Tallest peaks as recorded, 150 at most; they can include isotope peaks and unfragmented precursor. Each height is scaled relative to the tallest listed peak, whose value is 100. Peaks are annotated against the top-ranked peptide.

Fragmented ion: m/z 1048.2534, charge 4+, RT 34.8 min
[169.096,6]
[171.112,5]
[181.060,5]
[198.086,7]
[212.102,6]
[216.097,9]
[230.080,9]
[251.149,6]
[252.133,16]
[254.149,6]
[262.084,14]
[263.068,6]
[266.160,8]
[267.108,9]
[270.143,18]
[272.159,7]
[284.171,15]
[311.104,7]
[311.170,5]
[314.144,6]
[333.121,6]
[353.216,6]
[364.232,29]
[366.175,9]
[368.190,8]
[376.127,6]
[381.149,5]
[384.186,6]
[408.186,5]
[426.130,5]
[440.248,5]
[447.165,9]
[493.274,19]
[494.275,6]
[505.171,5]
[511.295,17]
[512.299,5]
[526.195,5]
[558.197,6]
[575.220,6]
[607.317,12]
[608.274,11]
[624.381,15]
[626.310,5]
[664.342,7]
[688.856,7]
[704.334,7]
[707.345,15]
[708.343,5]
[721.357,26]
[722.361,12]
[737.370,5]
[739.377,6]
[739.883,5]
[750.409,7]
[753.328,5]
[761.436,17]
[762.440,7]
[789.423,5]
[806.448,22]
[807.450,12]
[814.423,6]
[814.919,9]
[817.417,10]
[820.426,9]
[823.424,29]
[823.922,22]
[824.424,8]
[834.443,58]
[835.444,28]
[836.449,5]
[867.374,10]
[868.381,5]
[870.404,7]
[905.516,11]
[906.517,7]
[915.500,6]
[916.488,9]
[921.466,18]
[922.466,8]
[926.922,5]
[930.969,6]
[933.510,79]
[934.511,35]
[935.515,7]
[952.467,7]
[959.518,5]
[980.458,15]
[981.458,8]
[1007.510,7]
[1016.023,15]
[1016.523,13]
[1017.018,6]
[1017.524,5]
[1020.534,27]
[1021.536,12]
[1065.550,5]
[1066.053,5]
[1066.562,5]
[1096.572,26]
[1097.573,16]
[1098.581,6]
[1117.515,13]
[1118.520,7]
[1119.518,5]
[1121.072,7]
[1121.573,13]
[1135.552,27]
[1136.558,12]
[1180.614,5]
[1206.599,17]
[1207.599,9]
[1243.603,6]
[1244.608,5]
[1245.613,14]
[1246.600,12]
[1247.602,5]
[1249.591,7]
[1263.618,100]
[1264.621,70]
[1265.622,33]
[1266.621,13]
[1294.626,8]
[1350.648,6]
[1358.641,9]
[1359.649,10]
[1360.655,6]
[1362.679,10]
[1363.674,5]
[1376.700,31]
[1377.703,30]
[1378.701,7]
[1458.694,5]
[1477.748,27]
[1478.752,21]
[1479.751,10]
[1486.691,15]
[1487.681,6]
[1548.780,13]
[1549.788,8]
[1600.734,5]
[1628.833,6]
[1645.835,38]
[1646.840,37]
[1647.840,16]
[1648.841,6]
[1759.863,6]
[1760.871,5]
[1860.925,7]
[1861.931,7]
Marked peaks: 284.171 y2+; 511.295 y4+; 624.381 y5+; 761.436 y6+; 921.466 y7+; 1020.534 y8+; 1135.552 y9+; 1206.599 y10+; 1263.618 y11+; 1376.700 y12+; 688.856 y12++; 1477.748 y13+; 739.377 y13++; 1548.780 y14+; 1645.835 y15+; 823.424 y15++; 1860.925 y17+; 930.969 y17++; 1016.023 y19++; 1065.550 y20++; 1359.649 y38+++; 364.232 b3+; 493.274 b4+; 607.317 b5+; 664.342 b6+; 721.357 b7+; 834.443 b8+; 933.510 b9+; 1096.572 b10+; 1243.603 b11+; 1358.641 b12+; 1486.691 b14+; 1600.734 b15+; 266.160 y2-H2O+; 1245.613 y11-H2O+; 1246.600 y11-NH3+; 814.423 y15-H2O++; 1007.510 y19-NH3++; 1121.072 y21-NH3++; 704.334 b7-NH3+; 817.417 b8-NH3+; 915.500 b9-H2O+; 916.488 b9-NH3+; 1294.626 b12-CH4SO+; 806.448 a8+; 905.516 a9+; 1458.694 a14+; 169.096 int(PA); 171.112 int(GL); 198.086 int(TN-H2O); 212.102 int(NP); 216.097 int(TN); 251.149 int(IH); 252.133 int(PAT-H2O); 254.149 int(GLT-H2O); 262.084 int(NM[Oxidation]); 263.068 int(M[Oxidation]D); 267.108 int(HE); 270.143 int(PAT); 272.159 int(GLT); 311.104 int(YM[Oxidation]); 314.144 int(NAQ); 333.121 int(ANM[Oxidation]); 376.127 int(NM[Oxidation]N); 381.149 int(HEN); 384.186 int(TNPA); 426.130 int(YM[Oxidation]D); 440.248 int(PATIG); 447.165 int(ANM[Oxidation]N); 494.275 b4+ iso1; 512.299 y4+ iso1; 722.361 b7+ iso1; 739.883 y13++ iso1; 762.440 y6+ iso1; 807.450 a8+ iso1; 814.919 y15-H2O++ iso1; 823.922 y15++ iso1; 824.424 y15++ iso2; 835.444 b8+ iso1; 836.449 b8+ iso2; 906.517 a9+ iso1; 922.466 y7+ iso1; 934.511 b9+ iso1; 935.515 b9+ iso2; 1016.523 y19++ iso1; 1017.018 y19++ iso2; 1017.524 y19++ iso3; 1021.536 y8+ iso1; 1066.053 y20++ iso1; 1066.562 y20++ iso2; 1097.573 b10+ iso1; 1098.581 b10+ iso2; 1121.573 y21-NH3++ iso1; 1136.558 y9+ iso1; 1207.599 y10+ iso1; 1244.608 b11+ iso1; 1247.602 y11-NH3+ iso1; 1264.621 y11+ iso1; 1265.622 y11+ iso2; 1266.621 y11+ iso3; 1377.703 y12+ iso1; 1378.701 y12+ iso2; 1478.752 y13+ iso1; 1479.751 y13+ iso2; 1487.681 b14+ iso1; 1549.788 y14+ iso1; 1646.840 y15+ iso1; 1647.840 y15+ iso2; 1648.841 y15+ iso3; 1861.931 y17+ iso1
Peptide matches:
  LIHENGGLVYM[Oxidation]DGANM[Oxidation]NAQVGLTNPATIGADVC[Carbamidomethyl]HLNLHK, probability 99%
Mods: oxidation on M11, oxidation on M16 and carbamidomethylation on C33
Elemental formula: C178H285N53O58S3
Calculated mass: 4189.0143 Da
Explained intensity: 85%
Bonds covered: 29 of 38
From protein: Glycine dehydrogenase (decarboxylating) (gcvP, A5FMT0)
Position in protein: 662-700
Organism: Flavobacterium johnsoniae
Neutral mass: 4188.984 Da
Order taken from the database: I2-H3, G13-A14, M16-Q19, G21-L22, T23-N24, N36-L37, H38-K39

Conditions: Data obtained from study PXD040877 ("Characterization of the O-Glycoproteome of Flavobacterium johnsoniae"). The origin of the sample is Flavobacterium johnsoniae UW101. Experimental condition: strain: UW101; material: soluble fraction; extract: SDS-PAGE gel bands, trypsin digest. The proteins underwent trypsin digestion. Run on Orbitrap Fusion Lumos.